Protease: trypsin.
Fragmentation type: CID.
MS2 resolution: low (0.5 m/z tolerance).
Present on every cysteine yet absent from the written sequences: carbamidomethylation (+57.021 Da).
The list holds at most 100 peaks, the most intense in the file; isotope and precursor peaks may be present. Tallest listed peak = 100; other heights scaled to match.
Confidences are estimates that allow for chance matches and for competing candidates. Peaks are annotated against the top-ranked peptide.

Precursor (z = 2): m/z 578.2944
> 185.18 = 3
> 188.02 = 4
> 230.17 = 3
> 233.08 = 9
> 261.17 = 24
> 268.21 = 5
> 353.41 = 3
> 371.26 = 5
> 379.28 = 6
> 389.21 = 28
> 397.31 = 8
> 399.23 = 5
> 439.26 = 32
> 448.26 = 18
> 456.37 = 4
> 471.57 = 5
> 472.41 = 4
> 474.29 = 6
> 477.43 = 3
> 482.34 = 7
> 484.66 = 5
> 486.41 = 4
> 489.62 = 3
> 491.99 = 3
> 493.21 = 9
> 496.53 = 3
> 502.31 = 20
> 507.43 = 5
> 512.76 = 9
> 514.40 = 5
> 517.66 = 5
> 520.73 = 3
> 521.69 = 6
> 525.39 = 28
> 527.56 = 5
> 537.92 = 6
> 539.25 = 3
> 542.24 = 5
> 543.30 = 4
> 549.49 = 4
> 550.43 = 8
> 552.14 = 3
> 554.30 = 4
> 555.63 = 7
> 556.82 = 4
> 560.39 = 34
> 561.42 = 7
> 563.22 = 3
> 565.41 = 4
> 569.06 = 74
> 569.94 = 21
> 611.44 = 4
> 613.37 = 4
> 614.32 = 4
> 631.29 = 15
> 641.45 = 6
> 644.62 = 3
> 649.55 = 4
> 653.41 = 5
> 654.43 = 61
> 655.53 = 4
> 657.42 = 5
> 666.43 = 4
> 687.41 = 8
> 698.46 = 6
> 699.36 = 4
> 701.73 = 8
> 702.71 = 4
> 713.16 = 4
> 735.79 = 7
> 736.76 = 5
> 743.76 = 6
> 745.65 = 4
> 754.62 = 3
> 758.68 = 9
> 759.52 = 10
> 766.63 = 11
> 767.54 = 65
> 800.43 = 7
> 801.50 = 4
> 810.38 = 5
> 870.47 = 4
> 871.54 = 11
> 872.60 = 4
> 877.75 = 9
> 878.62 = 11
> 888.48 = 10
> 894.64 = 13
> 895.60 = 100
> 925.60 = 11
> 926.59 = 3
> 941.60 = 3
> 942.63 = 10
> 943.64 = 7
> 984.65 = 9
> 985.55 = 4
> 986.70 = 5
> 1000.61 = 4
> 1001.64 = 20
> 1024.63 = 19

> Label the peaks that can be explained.
895.60,y7
569.06,precursor-H2O 2+
767.54,y6
654.43,y5
525.39,y4
389.21,b3
261.17,b2
502.31,b4
1001.64,b8
1024.63,y8
448.26,y7 2+
631.29,b5
878.62,y7-NH3
759.52,b6
888.48,b7
512.76,y8 2+
233.08,a2
397.31,y3
379.28,y3-H2O
268.21,y2
507.43,y4-H2O
371.26,b3-H2O
870.47,b7-H2O
613.37,b5-H2O
655.53,y5 iso1

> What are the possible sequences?
MEQLEQELK[Label:13C(6)15N(2)]
Confidence: confident, 99%
Other possibilities: n/a